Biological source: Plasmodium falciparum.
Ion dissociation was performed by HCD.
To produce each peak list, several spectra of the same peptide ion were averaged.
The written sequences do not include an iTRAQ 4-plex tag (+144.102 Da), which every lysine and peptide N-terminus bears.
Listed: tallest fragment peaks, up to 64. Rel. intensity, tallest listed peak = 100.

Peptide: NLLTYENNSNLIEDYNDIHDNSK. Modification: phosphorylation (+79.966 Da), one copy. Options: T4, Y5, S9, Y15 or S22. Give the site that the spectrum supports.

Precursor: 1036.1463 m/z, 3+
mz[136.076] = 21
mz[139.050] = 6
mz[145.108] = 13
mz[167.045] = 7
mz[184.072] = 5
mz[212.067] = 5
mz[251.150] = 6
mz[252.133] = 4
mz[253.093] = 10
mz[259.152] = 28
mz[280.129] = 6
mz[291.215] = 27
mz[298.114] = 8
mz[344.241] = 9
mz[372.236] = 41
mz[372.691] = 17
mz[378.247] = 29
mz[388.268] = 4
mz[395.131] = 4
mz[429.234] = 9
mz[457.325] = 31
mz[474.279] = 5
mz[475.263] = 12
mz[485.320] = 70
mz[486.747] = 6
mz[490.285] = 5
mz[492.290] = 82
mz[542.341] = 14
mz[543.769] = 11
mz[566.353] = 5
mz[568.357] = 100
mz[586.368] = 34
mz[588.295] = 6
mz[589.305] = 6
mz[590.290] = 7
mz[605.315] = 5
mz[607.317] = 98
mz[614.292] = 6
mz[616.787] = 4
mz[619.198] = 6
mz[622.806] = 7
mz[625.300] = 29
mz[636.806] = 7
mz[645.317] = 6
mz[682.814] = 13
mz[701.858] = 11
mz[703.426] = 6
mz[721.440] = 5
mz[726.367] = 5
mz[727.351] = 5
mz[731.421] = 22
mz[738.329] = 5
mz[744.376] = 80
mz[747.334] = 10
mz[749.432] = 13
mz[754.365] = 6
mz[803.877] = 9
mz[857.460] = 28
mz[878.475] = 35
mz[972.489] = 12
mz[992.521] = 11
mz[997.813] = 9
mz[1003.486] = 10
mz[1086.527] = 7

The assignment to S9 agrees with b5 at 749.432, b6 at 878.475 and b7 at 992.521, while the assignment to Y5 does not. Ion(s) b4 at 586.368, b5 at 749.432 and b6 at 878.475: match for S9, no match for T4. Take y9²⁺ at 625.300, y10²⁺ at 682.814 and y11²⁺ at 747.334: this evidence fits S9 and not Y15. S9 is the modified position, so the peptide reads NLLTYENNS(ph)NLIEDYNDIHDNSK.

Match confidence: 99%
Annotation: 568.357: b4-H2O, 607.317: y4, 492.290: y3, 744.376: y5, 485.320: b3, 372.236: b2, 878.475: b6, 586.368: b4, 457.325: a3, 378.247: y2, 625.300: y9²⁺, 857.460: y6, 259.152: b1, 291.215: y1, 731.421: b5-H2O, 136.076: immonium Y, 372.691: y5²⁺, 145.108: intact tag, 682.814: y10²⁺, 749.432: b5, 972.489: y7, 475.263: y3-NH3, 992.521: b7, 543.769: y8²⁺, 253.093: HD internal, 1003.486: parent-H3PO4³⁺, 747.334: y11²⁺, 803.877: y12²⁺, 429.234: y6²⁺, 344.241: a2, 1086.527: y8, 590.290: y4-NH3, 251.150: IH internal, 589.305: y4-H2O, 486.747: y7²⁺, 721.440: a5, 727.351: y5-NH3, 738.329: y11-H2O²⁺, 474.279: y3-H2O, 726.367: y5-H2O, 616.787: y9-NH3²⁺, 395.131: S(ph)NL internal